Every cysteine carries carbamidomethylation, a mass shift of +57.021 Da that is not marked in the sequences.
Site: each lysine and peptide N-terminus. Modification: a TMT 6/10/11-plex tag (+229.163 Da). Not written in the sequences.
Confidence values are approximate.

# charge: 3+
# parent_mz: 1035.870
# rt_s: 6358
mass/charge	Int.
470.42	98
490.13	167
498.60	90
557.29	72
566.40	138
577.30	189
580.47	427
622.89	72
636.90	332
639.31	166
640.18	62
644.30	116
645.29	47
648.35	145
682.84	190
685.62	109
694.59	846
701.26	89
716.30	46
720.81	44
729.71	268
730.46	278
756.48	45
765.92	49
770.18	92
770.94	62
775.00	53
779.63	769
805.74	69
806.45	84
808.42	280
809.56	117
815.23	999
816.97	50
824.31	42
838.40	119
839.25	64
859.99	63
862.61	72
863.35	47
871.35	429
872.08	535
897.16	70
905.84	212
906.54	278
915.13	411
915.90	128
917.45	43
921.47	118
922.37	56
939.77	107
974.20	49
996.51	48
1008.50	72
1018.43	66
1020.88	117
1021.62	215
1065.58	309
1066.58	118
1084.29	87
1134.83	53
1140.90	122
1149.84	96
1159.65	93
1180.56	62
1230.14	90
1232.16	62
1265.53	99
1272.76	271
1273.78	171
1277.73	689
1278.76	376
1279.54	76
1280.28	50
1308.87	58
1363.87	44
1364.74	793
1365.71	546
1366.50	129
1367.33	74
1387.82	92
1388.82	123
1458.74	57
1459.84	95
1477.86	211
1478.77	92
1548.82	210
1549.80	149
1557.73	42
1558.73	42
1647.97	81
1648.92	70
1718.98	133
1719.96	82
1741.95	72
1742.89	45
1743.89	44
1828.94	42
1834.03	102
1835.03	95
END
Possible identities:
1. TALEGHTGYIN[Deamidated]AVAISPDGSLCASGGK (very strong, 99%)
Monoisotopic mass: 3104.5854 Da | Bond coverage: 20 of 26 | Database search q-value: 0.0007 | Source protein: Guanine nucleotide-binding protein (PAPYR_234, A0ABQ8UVT2) | Position in protein: 190-216 | Protein's organism: Paratrimastix pyriformis
Labelled peaks: 815.23 b14++, 694.59 b11++, 1364.74 y12, 779.63 b13++, 1277.73 y11, 871.35 b15++, 580.47 b9++, 915.13 b16++, 1278.76 y11 isotope, 636.90 b10++, 1065.58 y9, 808.42 y6, 1272.76 b10, 1477.86 y13, 1548.82 y14, 682.84 y12++, 577.30 y4, 1273.78 b10 isotope, 639.31 y11++, 1549.80 y14 isotope, 648.35 y5, 1718.98 y16, 838.40 b6, 1066.58 y9 isotope, 921.47 y7, 809.56 y6 isotope, 644.30 b4, 1834.03 y17, 1265.53 b23++, 470.42 b7++, 1149.84 b21++, 1459.84 y13-H2O, 1835.03 y17 isotope, 1159.65 b9, 1387.82 b11, 1478.77 y13 isotope, 1084.29 y20++ or b20-H2O++, 1719.96 y16 isotope, 1647.97 y15, 1008.50 y8, 862.61 b15-H2O++, 1741.95 b15, 1648.92 y15 isotope, 839.25 b6 isotope, 859.99 y16++, 1180.56 y10, 1308.87 b24++, 1458.74 b12, 922.37 y7 isotope, 1134.83 y21++, 775.00 y14++, 765.92 y14-H2O++, 974.20 y18++, 996.51 b8, 645.29 b4 isotope, 1742.89 b15 isotope, 917.45 y17++, 1558.73 b13 isotope, 1557.73 b13, 1828.94 b16

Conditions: The sample derives from Paratrimastix pyriformis. Sample conditions: material: cells; tmt channels: differential centrifugation subcellular fractions (LOPIT). The digestion used trypsin. MS2 spectra: CID, acquired on Orbitrap Fusion. MS2 resolution: low (0.5 m/z tolerance).